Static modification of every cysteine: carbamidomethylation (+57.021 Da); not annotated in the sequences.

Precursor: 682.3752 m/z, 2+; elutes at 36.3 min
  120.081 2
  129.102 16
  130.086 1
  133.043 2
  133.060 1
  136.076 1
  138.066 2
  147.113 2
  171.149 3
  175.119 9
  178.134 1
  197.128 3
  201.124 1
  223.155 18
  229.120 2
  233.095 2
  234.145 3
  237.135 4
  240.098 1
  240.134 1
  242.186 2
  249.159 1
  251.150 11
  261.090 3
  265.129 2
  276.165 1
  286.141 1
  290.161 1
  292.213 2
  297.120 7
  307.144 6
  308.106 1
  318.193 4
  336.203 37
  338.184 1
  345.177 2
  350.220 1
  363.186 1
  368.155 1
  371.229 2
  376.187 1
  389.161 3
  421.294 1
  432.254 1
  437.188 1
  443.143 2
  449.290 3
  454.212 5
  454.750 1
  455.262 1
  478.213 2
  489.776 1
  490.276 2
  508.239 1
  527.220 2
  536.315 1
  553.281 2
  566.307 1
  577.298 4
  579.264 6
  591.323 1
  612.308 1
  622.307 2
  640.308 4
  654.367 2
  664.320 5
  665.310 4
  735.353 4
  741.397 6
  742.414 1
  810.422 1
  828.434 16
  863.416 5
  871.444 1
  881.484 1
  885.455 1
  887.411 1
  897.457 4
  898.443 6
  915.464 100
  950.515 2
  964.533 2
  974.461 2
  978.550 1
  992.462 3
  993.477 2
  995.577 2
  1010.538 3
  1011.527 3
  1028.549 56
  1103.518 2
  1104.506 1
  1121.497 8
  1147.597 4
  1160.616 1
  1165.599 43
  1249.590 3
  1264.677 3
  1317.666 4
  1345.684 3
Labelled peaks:
171.149 a2
175.119 y1
201.124 int IS
223.155 int HI-28
237.135 int VH
251.150 int HI
276.165 y2
318.193 b3-18
336.203 b3
338.184 int HIS
350.220 int VHI
421.294 a4
449.290 b4
536.315 b5
566.307 y5-17
654.367 y6
741.397 y7
810.422 y8-18
828.434 y8
897.457 y9-18
898.443 y9-17
915.464 y9
1010.538 y10-18
1011.527 y10-17
1028.549 y10
1147.597 y11-18
1165.599 y11
1264.677 y12
Peptide call: VVHISSSAGHLTR
Probability correct: 99%
Modifications: none | Elemental formula: C58H98N20O18 | Theoretical neutral mass: 1362.7368 Da | Error: -0.7 ppm | Intensity explained: 66% | Bond coverage: 9 of 12 | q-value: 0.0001 | Neutral mass: 1362.736 Da
Further peaks fit a co-eluting peptide: LKEEGAGVTDESK (2+, m/z 681.84): y1 147.113, y2 234.145, b2 242.186, y3 363.186, b3 371.229, y4 478.213, y5 579.264, y7 735.353, y9 863.416, y11 1121.497, y12 1249.590

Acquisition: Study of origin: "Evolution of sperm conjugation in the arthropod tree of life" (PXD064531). The enzyme used for digestion was trypsin. MS used: Orbitrap Fusion Lumos.